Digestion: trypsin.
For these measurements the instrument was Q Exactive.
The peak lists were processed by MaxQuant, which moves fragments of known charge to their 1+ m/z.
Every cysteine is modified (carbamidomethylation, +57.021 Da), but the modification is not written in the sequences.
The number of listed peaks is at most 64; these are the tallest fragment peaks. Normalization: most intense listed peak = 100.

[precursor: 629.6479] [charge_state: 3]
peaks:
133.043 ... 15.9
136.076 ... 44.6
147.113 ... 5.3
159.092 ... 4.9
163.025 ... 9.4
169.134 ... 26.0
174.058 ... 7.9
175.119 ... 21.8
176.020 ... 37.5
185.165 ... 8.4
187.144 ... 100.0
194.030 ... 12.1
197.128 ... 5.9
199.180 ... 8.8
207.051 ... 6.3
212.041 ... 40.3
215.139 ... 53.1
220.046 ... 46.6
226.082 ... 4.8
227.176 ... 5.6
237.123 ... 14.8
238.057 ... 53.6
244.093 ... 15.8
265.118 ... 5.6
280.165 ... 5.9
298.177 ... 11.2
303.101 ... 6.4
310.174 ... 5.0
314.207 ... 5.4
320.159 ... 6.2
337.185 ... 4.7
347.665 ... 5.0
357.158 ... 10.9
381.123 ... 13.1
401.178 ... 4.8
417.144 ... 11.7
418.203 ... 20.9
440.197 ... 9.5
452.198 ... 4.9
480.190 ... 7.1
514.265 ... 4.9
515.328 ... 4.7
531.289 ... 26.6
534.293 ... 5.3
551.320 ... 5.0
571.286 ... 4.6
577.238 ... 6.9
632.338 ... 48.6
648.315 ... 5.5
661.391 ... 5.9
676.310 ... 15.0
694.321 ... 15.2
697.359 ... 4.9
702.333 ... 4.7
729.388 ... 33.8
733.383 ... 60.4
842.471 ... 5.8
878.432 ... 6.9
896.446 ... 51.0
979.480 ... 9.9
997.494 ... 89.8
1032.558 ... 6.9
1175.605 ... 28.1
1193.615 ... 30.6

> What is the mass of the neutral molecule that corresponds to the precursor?
1885.922 Da, which is the difference m/z − 1.00728 multiplied by 3.

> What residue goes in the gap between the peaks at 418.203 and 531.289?
The gap amounts to 113.086; the matching residue is leucine or isoleucine (L/I) at residue mass 113.084.

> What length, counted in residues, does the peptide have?
It has 16 residues.

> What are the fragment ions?
175.119,y1 +R
418.203,y3 +NE
531.289,y4 +L
632.338,y5 +T
733.383,y6 +T
896.446,y7 +Y
997.494,y8 +T
1193.615,y10 +PV
215.139,b2 +TL
314.207,b3 +V
534.293,b5 +GY
694.321,b6 +C
401.178,y3-NH3
514.265,y4-NH3
878.432,y7-H2O
979.480,y8-H2O
1175.605,y10-H2O
197.128,b2-H2O
676.310,b6-H2O
187.144,a2
226.082,internal NE-H2O
237.123,internal TY-CO
244.093,internal NE
265.118,internal TY
280.165,internal PVT-H2O
298.177,internal PVT
320.159,internal VGY
357.158,internal CPV
381.123,internal GYC
480.190,internal VGYC
133.043,Imm-C(cam)
136.076,Imm-Y

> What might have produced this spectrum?
- TLVGYCPVTYTTLNER [99%]